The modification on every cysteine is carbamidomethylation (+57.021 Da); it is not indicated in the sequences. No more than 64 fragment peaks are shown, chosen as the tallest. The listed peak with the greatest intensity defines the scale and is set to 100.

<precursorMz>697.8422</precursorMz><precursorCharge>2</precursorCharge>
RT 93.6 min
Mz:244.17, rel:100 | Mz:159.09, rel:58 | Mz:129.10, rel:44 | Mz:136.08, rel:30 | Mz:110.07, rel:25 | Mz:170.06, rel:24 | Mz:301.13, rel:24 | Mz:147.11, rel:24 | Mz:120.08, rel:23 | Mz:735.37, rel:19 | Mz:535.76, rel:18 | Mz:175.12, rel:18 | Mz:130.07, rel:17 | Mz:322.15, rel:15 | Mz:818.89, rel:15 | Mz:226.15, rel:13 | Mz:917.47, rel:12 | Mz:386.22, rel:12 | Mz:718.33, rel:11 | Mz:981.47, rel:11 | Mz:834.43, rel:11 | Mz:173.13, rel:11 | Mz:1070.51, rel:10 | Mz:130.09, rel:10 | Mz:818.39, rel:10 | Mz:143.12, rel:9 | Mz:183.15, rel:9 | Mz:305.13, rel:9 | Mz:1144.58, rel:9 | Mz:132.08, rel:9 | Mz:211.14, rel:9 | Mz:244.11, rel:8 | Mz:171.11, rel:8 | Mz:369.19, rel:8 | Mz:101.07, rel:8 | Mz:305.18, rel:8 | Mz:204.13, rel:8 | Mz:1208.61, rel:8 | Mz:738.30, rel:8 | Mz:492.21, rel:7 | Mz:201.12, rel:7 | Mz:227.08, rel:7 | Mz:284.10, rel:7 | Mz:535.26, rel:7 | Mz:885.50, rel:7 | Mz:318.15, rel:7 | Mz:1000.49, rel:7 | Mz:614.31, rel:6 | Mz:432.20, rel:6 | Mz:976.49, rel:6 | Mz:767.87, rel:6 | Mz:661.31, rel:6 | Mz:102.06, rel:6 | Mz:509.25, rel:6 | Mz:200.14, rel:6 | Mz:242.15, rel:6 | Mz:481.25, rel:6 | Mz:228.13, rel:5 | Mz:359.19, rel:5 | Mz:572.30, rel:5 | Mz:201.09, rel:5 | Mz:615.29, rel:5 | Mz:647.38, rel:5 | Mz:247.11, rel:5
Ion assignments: y1 +K = 147.11; y2 +P = 244.17; y3 +D = 359.19; y5 +NV = 572.30; y6 +Y = 735.37; y7 +V = 834.43; y8 +M[+15.9949] = 981.47; b2 +WG = 244.11; b3 +G = 301.13; y1-H2O = 129.10; y1-NH3 = 130.09; y2-H2O = 226.15; y6-NH3 = 718.33; y8-CH4SO = 917.47; internal GGI = 228.13; internal GIM[+15.9949] = 318.15; internal YNVD = 492.21; imm. Y = 136.08; imm. W = 159.09
Interpretation: WGGIM[+15.9949]VYNVDPK
Conf.: confident, 99%
Other candidates: nothing close
PTMs: oxidation on M5
Elemental formula: C64H95N15O18S
Calculated monoisotopic mass: 1393.6700 Da
Precursor error: -0.1 ppm
Backbone bonds with an ion: 9 of 11
Protein match: GPI-anchor transamidase component PIGS (Pigs, Q6PD26)
Taxon: Mus musculus
Stretches of unproven order: W1-G2, N8-V9

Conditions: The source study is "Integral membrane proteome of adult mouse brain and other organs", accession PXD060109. Sample from Mus musculus. The sample: genotype: wild type; material: lung; extract: integral membrane fraction (carbonate-extracted); time: adult. Peptides were produced with trypsin as the protease.